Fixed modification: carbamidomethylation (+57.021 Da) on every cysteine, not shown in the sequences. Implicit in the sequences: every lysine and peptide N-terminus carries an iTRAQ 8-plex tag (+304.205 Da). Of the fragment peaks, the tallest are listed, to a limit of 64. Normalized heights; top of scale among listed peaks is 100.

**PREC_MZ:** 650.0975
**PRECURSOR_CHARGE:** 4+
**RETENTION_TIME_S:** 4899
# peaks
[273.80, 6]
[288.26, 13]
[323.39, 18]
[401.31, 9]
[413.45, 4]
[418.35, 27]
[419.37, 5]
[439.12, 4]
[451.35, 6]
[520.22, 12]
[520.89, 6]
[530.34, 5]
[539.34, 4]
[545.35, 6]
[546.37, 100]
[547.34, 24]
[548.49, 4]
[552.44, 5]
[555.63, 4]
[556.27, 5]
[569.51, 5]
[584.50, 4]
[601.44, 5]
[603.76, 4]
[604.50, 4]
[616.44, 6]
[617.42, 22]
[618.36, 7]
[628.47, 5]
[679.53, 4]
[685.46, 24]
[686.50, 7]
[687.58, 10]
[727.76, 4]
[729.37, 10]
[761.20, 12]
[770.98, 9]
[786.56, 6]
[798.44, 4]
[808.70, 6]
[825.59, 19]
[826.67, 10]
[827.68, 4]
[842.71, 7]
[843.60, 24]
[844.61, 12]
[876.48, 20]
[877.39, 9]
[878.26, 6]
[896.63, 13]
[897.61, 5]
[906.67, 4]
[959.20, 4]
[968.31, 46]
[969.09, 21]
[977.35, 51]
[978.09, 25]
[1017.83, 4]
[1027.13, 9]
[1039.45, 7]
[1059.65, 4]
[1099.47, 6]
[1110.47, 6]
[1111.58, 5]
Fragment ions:
- b2, 546.37
- y17 2+, 977.35
- y17-H2O 2+, 968.31
- b1, 418.35
- y6, 685.46
- y8, 843.60
- b2 isotope, 547.34
- a3, 617.42
- y8-H2O, 825.59
- b3 2+, 323.39
- y9-H2O, 896.63
- y2, 288.26
- b10 2+, 761.20
- y8 isotope, 844.61
- b9 2+, 687.58
- y8-H2O isotope, 826.67
- y3, 401.31
- y6 isotope, 686.50
- y7, 786.56
- b1 isotope, 419.37
- y9-H2O isotope, 897.61
- y10 2+, 539.34
- b13 2+, 906.67
- y10-H2O, 1059.65
Candidate: IQVPNCDEIFYAGTGNLLLR
Probability correct: 0.99
Modifications: only the fixed ones
Formula: C109[13C]7H185N30[15N]O34S
Monoisotopic mass: 2596.3626 Da
Error: -0.7 ppm
Bonds covered: 10 of 19
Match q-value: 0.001
From protein: Coatomer subunit alpha (Copa, G3V6T1)
Position in protein: 451-470
Precursor neutral mass: 2596.361 Da

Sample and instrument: The sample originates from Rattus rattus. Conditions of this sample: material: INS-1E insulinoma cells; strain: INS-1E. Cleaved with trypsin. MS instrument: LTQ Orbitrap Velos | fragmentation: CID. Fragment tolerance: 0.5 m/z.